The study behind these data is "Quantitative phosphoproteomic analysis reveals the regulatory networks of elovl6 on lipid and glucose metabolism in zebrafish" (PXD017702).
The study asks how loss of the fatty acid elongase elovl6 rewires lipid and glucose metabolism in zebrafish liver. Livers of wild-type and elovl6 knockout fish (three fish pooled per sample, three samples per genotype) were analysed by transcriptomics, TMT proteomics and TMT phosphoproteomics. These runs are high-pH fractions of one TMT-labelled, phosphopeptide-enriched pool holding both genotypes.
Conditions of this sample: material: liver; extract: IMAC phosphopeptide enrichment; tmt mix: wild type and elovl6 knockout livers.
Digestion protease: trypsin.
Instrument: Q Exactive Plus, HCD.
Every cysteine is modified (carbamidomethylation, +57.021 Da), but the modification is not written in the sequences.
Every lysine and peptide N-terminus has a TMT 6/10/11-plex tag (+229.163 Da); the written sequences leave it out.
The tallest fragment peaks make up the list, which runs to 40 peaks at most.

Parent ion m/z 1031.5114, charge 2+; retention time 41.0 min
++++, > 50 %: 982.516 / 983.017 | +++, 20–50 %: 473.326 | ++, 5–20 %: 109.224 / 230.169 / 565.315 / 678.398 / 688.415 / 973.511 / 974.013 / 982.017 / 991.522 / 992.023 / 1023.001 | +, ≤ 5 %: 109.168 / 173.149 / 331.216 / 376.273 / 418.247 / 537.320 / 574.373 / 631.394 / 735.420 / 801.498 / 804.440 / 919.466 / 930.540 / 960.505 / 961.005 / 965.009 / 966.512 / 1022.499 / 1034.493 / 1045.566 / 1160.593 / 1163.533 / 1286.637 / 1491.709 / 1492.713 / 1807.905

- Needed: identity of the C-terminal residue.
  The residue is lysine (K).

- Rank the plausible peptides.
  1. TSFIGS(+79.97)DDELGGTPK [99%]

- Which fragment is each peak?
  376.273 y1, 473.326 y2, 574.373 y3, 631.394 y4, 688.415 y5, 801.498 y6, 930.540 y7, 1045.566 y8, 1160.593 y9, 331.216 b1, 418.247 b2, 565.315 b3, 678.398 b4, 735.420 b5, 1286.637 y11-H3PO4, 804.440 b6-H3PO4, 919.466 b7-H3PO4, 1034.493 b8-H3PO4, 1163.533 b9-H3PO4, 1491.709 b13-H3PO4, 537.320 a3, 982.516 p-H3PO4(2+), 1022.499 p-H2O(2+), 230.169 cleaved tag, 983.017 p-H3PO4(2+) iso1, 1023.001 p-H2O(2+) iso1, 1492.713 b13-H3PO4 iso1

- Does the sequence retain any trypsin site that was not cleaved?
  The peptide contains none.

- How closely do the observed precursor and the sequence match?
  Calculated m/z 1031.5109 implies an error of +0.5 ppm.

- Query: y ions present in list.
  y1, y2, y3, y4, y5, y6, y7, y8 and y9.

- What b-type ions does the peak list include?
  b1, b2, b3, b4 and b5.